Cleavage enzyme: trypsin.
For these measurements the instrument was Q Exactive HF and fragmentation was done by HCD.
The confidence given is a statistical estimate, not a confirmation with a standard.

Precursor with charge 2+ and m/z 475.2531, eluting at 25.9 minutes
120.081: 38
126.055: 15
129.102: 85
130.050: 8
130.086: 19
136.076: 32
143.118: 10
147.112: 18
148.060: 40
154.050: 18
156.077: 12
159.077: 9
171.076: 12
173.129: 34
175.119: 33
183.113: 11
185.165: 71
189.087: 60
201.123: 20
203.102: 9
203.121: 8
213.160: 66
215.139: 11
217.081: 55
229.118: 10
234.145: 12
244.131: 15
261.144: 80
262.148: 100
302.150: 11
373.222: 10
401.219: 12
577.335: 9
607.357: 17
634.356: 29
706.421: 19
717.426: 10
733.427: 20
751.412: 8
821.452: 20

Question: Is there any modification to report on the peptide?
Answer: No.

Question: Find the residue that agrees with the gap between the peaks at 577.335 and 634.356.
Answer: Difference 57.021, in line with glycine (G) (residue mass 57.021).

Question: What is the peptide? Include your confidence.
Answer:
1. SEVGPFVSK: 99%

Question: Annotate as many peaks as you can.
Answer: 120.081 imm. F, 129.102 y1-H2O, 130.086 y1-NH3, 147.112 y1, 189.087 a2, 217.081 b2, 234.145 y2, 302.150 internal-GPF, 401.219 internal-VGPF, 577.335 y5, 634.356 y6, 733.427 y7

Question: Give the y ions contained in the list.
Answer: y1, y2, y5, y6 and y7.

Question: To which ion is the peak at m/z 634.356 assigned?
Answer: The ion observed at m/z 634.356 is y6. It represents the last 6 residues (GPFVSK), charge 1+.

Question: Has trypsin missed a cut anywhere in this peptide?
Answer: No.